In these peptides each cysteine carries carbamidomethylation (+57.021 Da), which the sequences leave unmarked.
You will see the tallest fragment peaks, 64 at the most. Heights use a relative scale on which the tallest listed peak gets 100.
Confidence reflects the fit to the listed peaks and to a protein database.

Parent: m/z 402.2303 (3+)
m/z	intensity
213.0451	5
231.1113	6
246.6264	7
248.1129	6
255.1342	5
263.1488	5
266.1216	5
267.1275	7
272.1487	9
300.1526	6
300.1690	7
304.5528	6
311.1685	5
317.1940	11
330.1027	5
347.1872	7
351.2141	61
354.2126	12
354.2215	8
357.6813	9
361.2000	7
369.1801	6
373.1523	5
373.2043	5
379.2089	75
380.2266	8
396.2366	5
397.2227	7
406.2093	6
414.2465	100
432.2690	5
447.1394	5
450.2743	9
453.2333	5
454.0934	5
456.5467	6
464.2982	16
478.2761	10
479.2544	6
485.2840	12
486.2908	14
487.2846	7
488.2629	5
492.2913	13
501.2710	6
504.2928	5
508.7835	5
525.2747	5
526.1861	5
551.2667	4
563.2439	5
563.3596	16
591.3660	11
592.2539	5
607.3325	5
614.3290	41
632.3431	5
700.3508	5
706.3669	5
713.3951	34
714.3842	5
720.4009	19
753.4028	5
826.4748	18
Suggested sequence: LGAHIVEAPAAR (confidence 99%)
Monoisotopic mass: 1203.6724 Da
Error: -2.8 ppm
Intensity explained: 60%
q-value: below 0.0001
Protein: von Willebrand factor type A domain protein (CCNA_00602, A0A0H3C444)
Protein positions: 408-419
Organism: Caulobacter vibrioides
Measured neutral mass: 1203.669 Da
Order not fixed by the main ion series: L1-H4, A10-R12
Ion assignments: y3 (317.1940) | y4 (414.2465) | y5 (485.2840) | y6 (614.3290) | y7 (713.3951) | y8 (826.4748) | b4 (379.2089) | b5 (492.2913) | b6 (591.3660) | b7 (720.4009) | y3-NH3 (300.1690) | y4-H2O (396.2366) | y4-NH3 (397.2227) | y10-H2O^2+ (508.7835) | b4-H2O (361.2000) | a4 (351.2141) | a5 (464.2982) | internal-EAPA (369.1801)

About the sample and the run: Organism(s): Caulobacter vibrioides NA1000. Recorded for this sample: strain: NA1000; material: whole cells. Proteins were subjected to digestion with trypsin. Mass spectrometer: timsTOF Pro.